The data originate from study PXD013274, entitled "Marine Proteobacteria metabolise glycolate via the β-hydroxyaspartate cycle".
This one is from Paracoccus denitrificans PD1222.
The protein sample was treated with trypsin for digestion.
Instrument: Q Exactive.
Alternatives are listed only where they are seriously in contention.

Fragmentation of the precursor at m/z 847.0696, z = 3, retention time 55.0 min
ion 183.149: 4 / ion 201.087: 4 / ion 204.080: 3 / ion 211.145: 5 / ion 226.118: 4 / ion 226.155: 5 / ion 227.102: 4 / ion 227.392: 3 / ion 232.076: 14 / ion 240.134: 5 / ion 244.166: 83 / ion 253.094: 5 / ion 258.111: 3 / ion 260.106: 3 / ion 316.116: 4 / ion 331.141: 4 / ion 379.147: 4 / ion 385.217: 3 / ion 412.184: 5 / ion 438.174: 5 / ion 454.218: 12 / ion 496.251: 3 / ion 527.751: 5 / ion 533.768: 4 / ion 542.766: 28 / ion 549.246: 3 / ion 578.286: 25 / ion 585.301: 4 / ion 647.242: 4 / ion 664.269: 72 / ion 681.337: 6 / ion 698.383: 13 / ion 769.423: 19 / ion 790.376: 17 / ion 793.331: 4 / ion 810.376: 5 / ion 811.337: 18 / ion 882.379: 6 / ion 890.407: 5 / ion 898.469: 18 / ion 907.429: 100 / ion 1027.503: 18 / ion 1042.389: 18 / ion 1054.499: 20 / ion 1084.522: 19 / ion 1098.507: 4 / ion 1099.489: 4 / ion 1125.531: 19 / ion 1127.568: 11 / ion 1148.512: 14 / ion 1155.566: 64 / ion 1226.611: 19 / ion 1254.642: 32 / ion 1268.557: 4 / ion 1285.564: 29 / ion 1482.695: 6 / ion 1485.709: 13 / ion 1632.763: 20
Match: AIRDEIAEEGAVC(cam)AFPEANHDPK, 99%
PTMs: carbamidomethylation on C13 | Formula: C108H167N31O38S | Theoretical neutral mass: 2538.1809 Da | Mass error: +2.4 ppm | Share of listed intensity explained: 86% | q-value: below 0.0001 | Protein: High-affinity zinc uptake system protein ZnuA (znuA, A1B9L0) | Residues: 255-277 | Observed mass: 2538.187 Da | Residues whose order the peaks leave open: A1-E5, A18-N19, H20-D21, P22-K23
Peak labels: 244.166 -> y2+, 496.251 -> y4+, 681.337 -> y6+, 810.376 -> y7+, 907.429 -> y8+, 454.218 -> y8++, 1054.499 -> y9+, 527.751 -> y9++, 1125.531 -> y10+, 1285.564 -> y11+, 585.301 -> b5+, 698.383 -> b6+, 769.423 -> b7+, 385.217 -> b7++, 898.469 -> b8+, 1027.503 -> b9+, 1084.522 -> b10+, 542.766 -> b10++, 1155.566 -> b11+, 578.286 -> b11++, 1254.642 -> b12+, 1485.709 -> b14+, 1632.763 -> b15+, 1148.512 -> b21++, 226.155 -> y2-H2O+, 890.407 -> y8-NH3+, 1268.557 -> y11-NH3+, 533.768 -> b10-H2O++, 1127.568 -> a11+, 201.087 -> internal AE, 204.080 -> internal C(cam)A-CO, 227.102 -> internal PE, 232.076 -> internal C(cam)A, 253.094 -> internal HD, 258.111 -> internal EGA, 260.106 -> internal VC(cam), 316.116 -> internal EEG, 379.147 -> internal C(cam)AF, 412.184 -> internal PEAN, 438.174 -> internal ANHD, 549.246 -> internal PEANH, 664.269 -> internal PEANHD